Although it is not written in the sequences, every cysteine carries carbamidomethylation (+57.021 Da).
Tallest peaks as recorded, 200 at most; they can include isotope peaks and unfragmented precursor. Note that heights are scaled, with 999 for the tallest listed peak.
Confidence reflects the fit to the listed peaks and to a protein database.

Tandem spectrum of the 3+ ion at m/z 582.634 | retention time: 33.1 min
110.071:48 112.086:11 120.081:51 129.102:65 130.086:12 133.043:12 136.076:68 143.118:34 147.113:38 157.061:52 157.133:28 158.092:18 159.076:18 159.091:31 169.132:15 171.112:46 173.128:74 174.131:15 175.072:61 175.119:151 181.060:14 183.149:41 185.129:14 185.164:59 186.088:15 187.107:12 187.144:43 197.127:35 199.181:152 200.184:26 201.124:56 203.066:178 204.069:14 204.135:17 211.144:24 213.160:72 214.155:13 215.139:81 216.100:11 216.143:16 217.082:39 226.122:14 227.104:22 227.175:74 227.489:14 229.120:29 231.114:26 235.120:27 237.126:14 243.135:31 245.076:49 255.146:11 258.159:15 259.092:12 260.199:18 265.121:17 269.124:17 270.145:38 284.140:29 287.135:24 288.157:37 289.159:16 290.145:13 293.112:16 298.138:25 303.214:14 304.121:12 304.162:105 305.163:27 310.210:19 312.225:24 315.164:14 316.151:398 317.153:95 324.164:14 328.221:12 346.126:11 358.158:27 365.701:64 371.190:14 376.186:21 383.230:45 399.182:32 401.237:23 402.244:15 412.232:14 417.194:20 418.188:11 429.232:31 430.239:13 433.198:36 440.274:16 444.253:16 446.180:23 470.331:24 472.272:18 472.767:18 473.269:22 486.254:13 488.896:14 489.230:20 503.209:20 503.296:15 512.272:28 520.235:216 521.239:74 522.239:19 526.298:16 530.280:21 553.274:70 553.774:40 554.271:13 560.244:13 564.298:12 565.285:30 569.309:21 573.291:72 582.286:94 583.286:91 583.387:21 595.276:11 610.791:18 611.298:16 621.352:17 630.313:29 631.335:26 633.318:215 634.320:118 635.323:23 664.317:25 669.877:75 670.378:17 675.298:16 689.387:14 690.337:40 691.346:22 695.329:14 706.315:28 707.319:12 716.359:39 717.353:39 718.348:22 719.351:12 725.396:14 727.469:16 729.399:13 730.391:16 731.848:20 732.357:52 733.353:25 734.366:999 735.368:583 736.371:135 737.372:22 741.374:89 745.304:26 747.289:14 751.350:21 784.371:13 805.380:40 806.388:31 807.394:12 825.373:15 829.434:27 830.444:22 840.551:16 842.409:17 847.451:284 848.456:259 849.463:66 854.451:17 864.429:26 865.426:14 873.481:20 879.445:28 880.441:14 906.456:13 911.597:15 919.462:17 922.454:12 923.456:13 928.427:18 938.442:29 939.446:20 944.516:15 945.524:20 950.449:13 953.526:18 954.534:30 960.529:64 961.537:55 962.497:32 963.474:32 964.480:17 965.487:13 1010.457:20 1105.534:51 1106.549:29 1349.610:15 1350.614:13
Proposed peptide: VAILEDPEFYEHRK, probability 90%
Molecular formula: C80H120N20O24
Calculated monoisotopic mass: 1744.8784 Da
Share of listed intensity explained: 8%
Cleavages seen: 10 of 13
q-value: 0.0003
Protein: 3'-phosphoadenosine 5'-phosphosulfate synthase 2 (PAPSS2, A0AAA9SQ55)
Position in protein: 331-344
Neutral mass: 1744.880 Da
Order taken from the database: V1-A2, P7-E8, F9-Y10
Matched peaks: 147.113: y1, 303.214: y2, 440.274: y3, 569.309: y4, 879.445: y6, 1105.534: y8, 553.274: y8(2+), 610.791: y9(2+), 1349.610: y10, 675.298: y10(2+), 731.848: y11(2+), 171.112: b2, 129.102: y1-18, 130.086: y1-17, 143.118: a2, 110.071: immonium H, 112.086: immonium R-17, 120.081: immonium F, 136.076: immonium Y, 553.774: y8(2+) isotope, 554.271: y8(2+) 2nd isotope, 611.298: y9(2+) isotope, 880.441: y6 isotope, 1350.614: y10 isotope
Another precursor seems to contribute: SDLITLSEER (2+), giving 175.119: y1, 203.066: b2, 304.162: y2, 316.151: b3, 429.232: b4, 520.235: y4, 530.280: b5, 633.318: y5, 730.391: b7, 734.366: y6, 847.451: y7, 960.529: y8

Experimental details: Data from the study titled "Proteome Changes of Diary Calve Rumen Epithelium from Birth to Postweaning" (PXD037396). The sample under study is from Bos taurus. Recorded for this sample: strain: Holstein; material: rumen epithelium. The proteins underwent trypsin digestion. The spectra come from Q Exactive HF, and fragmentation was by HCD.